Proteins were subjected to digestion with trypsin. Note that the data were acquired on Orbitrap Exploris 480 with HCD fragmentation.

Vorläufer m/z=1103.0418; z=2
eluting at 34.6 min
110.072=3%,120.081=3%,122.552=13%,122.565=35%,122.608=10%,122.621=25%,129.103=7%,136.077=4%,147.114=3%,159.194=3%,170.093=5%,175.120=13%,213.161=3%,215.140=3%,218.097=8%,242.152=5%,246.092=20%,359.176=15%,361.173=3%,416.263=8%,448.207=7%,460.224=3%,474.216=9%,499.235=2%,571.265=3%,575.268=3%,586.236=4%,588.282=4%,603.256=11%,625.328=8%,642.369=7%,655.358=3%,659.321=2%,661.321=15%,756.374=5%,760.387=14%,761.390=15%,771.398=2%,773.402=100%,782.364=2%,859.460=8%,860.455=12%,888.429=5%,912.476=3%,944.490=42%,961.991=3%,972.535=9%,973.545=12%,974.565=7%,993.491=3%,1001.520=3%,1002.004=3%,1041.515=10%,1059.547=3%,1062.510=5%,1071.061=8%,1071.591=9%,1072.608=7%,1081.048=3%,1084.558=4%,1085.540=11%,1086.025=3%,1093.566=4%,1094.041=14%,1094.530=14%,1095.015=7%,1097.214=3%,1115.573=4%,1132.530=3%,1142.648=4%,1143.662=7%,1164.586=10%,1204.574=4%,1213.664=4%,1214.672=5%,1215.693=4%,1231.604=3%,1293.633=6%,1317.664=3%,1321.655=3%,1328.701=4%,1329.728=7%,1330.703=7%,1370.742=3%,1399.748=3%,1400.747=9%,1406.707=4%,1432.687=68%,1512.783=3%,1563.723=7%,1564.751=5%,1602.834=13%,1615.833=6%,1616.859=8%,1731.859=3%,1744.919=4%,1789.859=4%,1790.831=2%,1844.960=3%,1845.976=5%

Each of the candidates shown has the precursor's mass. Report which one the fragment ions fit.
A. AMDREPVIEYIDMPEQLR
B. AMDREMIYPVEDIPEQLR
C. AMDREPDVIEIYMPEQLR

The peptide is AMDREPVIEYIDMPEQLR (A). Matched ions (b and y): 23 for A, 11 for B and 13 for C.

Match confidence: 99%
Peaks accounted for:
immonium Y: 136.077
y1: 175.120
int VI: 213.161
int QL: 242.152
y3: 416.263
b4: 474.216
a5: 575.268
b5-NH3: 586.236
b5: 603.256
y5-NH3: 625.328
y5: 642.369
b11 2+: 659.321
y6-NH3: 756.374
y6: 773.402
b13 2+: 782.364
y7: 888.429
b8: 912.476
y15 2+: 944.490
y16-NH3 2+: 993.491
y8: 1001.520
y16 2+: 1002.004
b9: 1041.515
parent-H2O 2+: 1094.041
parent-NH3 2+: 1094.530
y9: 1164.586
b10: 1204.574
y10: 1293.633
b11: 1317.664
y11: 1406.707
b12: 1432.687
b13: 1563.723
y13: 1602.834
y14: 1731.859
b15: 1789.859
Probable second peptide in the scan: NMITGASQADAAVLVVNVDDAK (2+), giving y1 147.114, b2 246.092, b3 359.176, y4 448.207, b4 460.224, b6 588.282, y6 661.321, y7 760.387, y8 859.460, y9 972.535, y11 1142.648, y14 1399.748